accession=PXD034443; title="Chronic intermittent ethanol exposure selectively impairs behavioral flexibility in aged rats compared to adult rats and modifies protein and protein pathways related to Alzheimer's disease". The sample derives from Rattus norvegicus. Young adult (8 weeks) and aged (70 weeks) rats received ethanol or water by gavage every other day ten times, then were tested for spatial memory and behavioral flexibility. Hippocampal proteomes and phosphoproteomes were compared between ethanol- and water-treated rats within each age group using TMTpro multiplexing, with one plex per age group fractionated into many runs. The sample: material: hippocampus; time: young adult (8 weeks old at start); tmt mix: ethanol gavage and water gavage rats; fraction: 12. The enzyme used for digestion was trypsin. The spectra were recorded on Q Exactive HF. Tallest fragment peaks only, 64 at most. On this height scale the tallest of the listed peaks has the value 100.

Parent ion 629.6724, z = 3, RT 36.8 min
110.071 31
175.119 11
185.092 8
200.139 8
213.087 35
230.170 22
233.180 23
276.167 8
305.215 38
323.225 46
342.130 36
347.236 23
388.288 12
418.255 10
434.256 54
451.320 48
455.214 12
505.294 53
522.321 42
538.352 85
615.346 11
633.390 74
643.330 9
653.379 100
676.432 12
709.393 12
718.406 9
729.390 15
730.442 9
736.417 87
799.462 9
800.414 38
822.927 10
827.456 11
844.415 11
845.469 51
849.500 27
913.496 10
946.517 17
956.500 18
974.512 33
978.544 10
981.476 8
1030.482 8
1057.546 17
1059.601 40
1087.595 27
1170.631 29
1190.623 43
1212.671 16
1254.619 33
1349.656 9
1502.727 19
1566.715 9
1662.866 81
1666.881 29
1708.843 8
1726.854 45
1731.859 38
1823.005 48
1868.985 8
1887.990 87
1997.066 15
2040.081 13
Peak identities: 451.320 -> y1+ +K(+304.21), 538.352 -> y2+ +S, 653.379 -> y3+ +D, 800.414 -> y4+ +M(+15.99), 913.496 -> y5+ +L, 1254.619 -> y8+ +PDE, 633.390 -> b3+ +EAK(+304.21), 730.442 -> b4+ +P, 845.469 -> b5+ +D, 974.512 -> b6+ +E, 1087.595 -> b7+ +L, 1349.656 -> b9+ +M(+15.99)D, 736.417 -> y4-CH4SO+, 849.500 -> y5-CH4SO+, 978.544 -> y6-CH4SO+, 1190.623 -> y8-CH4SO+, 827.456 -> b5-H2O+, 956.500 -> b6-H2O+, 1170.631 -> b8-CH4SO+, 946.517 -> a6+, 1059.601 -> a7+, 342.130 -> int PDE, 455.214 -> int PDEL, 305.215 -> tag ion
Suggested sequence: EAK(+304.21)PDELM(+15.99)DSK(+304.21), 0.99
Mods: a TMTpro tag on K3, oxidation on M8 and a TMTpro tag on K11 | Calculated monoisotopic mass: 1885.9952 Da | Cleavages seen: 8 of 10 | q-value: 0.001 | Taxon: Rattus norvegicus | Neutral mass: 1885.995 Da